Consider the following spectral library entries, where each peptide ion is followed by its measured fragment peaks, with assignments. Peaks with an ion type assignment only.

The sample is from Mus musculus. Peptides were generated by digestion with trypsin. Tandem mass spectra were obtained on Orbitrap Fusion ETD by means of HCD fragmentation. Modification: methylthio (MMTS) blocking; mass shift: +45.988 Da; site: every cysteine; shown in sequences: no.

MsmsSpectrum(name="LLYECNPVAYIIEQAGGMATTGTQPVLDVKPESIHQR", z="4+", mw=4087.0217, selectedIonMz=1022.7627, Mz=[136.0753, 175.1185, 199.1803, 215.1387, 227.1753, 240.0980, 243.1340, 249.1597, 258.1085, 268.1655, 277.1544, 286.1543, 293.1134, 371.1924, 390.2389, 425.2390, 431.2276, 440.2381, 484.2771, 519.2818, 640.3503, 657.3983, 759.4284, 765.3032, 782.3239, 814.9475, 866.4506, 873.9791, 902.4903, 953.0156, 978.4485, 994.5416, 1003.5388, 1030.0557, 1039.0569, 1049.4833, 1093.6134, 1104.5801, 1133.0897, 1152.5828, 1161.6007, 1197.1211, 1208.6370, 1212.5498, 1261.1500, 1262.6338, 1321.7173, 1325.6431, 1382.2148, 1438.7252, 1439.7358, 1517.8486], rel_int=[453, 143, 285, 81, 281, 131, 151, 82, 112, 75, 84, 91, 117, 162, 71, 122, 100, 118, 68, 80, 143, 117, 366, 85, 156, 100, 1000, 122, 366, 369, 152, 398, 553, 80, 571, 415, 582, 155, 283, 161, 882, 349, 259, 457, 114, 79, 240, 378, 77, 86, 108, 558], ann=["Imm-Y", "y(1)", "a(2)", "int(IE-CO)", "b(2)", "int(EQ-H2O)", "int(IE)", "int(LY-CO)", "int(EQ)", "int(PVA)", "int(LY)", "y(2)-NH3", "int(YE)", "int(IEQ)", "b(3)", "int(PVLD)", "int(PVAY)", "y(3)", "int(IIEQ)", "b(4)", "y(5)", "int(PVAYII)", "y(13)++", "b(6)-NH3", "b(6)", "y(14)-NH3++", "y(7)", "y(15)++", "y(16)++", "y(17)++", "b(8)", "y(8)", "y(18)++", "y(19)-H2O++", "y(19)++", "b(9)", "y(9)", "y(20)++", "y(21)++", "y(22)-H2O++", "y(22)++", "y(23)++", "y(10)", "b(10)", "y(24)++", "b(35)+++", "y(11)", "b(11)", "y(26)++", "b(12)", "b(12) 13C", "y(13)"])
Probability: 0.99

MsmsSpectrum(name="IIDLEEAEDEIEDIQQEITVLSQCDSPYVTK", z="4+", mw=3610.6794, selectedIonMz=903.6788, Mz=[129.1021, 130.0857, 136.0751, 147.1125, 199.1804, 227.1756, 248.1616, 342.2041, 358.1609, 584.3309, 607.3472, 694.3787, 713.3785, 784.4104, 800.3785, 809.4131, 913.4651, 958.4092, 1028.4847, 1086.4742, 1087.4731, 1139.5132, 1157.5234, 1173.4991, 1270.5911, 1286.5859, 1486.6843], rel_int=[280, 175, 208, 257, 177, 264, 248, 537, 237, 202, 407, 485, 520, 317, 234, 362, 211, 746, 349, 347, 394, 214, 698, 1000, 262, 623, 323], ann=["y(1)-H2O", "y(1)-NH3", "Imm-Y", "y(1)", "a(2)", "b(2)", "y(2)", "b(3)", "int(DLE)", "b(5)", "y(5)", "y(6)", "b(6)", "b(7)", "y(14)++", "y(7)", "b(8)", "y(8)", "b(9)", "y(9)", "y(9) 13C", "b(10)-H2O", "b(10)", "y(10)", "b(11)", "y(11)", "y(13)"])
Probability: 0.99

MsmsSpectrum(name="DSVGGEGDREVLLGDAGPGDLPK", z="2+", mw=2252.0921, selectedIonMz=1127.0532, Mz=[129.1019, 147.1125, 226.1546, 244.1653, 324.1911, 327.1299, 342.2028, 357.2500, 455.2874, 626.3499, 683.3770, 754.4099, 768.9276, 869.4446, 926.4499, 1039.5359, 1069.5397, 1101.4812, 1118.0439, 1214.5756, 1327.6394, 1499.7007, 1570.7206, 1627.7609, 1763.8112, 1896.8601], rel_int=[168, 290, 266, 1000, 263, 221, 659, 344, 176, 237, 130, 514, 120, 109, 296, 175, 458, 185, 555, 272, 352, 615, 246, 321, 136, 554], ann=["y(1)-H2O", "y(1)", "y(2)-H2O", "y(2)", "int(EVL-H2O)", "int(GPGD)", "int(EVL)", "y(3)", "int(EVLL)", "y(6)", "y(7)", "y(8)", "y(15)++", "y(9)", "y(10)", "y(11)", "y(22)++", "b(11)", "precursor-H2O++", "b(12)", "b(13)", "b(15)", "b(16)", "b(17)", "b(19)-H2O", "b(20)"])
Probability: 0.99